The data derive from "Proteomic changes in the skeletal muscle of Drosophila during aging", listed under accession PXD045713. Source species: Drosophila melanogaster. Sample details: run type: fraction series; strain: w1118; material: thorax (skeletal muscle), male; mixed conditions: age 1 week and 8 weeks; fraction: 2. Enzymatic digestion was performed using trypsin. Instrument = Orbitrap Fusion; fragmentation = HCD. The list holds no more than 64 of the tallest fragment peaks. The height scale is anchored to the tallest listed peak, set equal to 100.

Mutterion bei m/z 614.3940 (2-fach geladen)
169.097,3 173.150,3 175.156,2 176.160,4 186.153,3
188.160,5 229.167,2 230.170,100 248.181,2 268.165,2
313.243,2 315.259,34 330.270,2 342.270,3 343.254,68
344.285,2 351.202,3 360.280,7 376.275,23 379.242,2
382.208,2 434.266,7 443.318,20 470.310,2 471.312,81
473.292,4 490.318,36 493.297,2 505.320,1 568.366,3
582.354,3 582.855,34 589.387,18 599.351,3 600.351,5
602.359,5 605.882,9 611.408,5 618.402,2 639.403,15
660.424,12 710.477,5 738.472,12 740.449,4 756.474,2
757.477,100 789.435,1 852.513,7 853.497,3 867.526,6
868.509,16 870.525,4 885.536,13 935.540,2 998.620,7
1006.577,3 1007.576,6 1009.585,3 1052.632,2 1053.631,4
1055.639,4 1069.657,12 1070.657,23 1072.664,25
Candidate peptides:
  [TMT6plex]-LQPAVNK[TMT6plex] (prob. 0.99)
Precursor error: -1.5 ppm
Cleavages seen: 6 of 6
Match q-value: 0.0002
Protein match: Coiled-coil domain-containing protein 43 (Dmel\CG9586, M9PD03)
Location: 101-107
Species: Drosophila melanogaster
Annotation: {"169.097": "int PA", "230.170": "tag ion", "268.165": "int PAV", "315.259": "a1+", "343.254": "b1+", "376.275": "y1+", "379.242": "y5++", "382.208": "int PAVN", "443.318": "a2+", "471.312": "b2+", "473.292": "y2-NH3+", "490.318": "y2+", "568.366": "b3+", "589.387": "y3+", "605.882": "parent-NH3++", "611.408": "a4+", "639.403": "b4+", "660.424": "y4+", "710.477": "a5+", "738.472": "b5+", "740.449": "y5-NH3+", "757.477": "y5+", "852.513": "b6+", "868.509": "y6-NH3+", "885.536": "y6+"}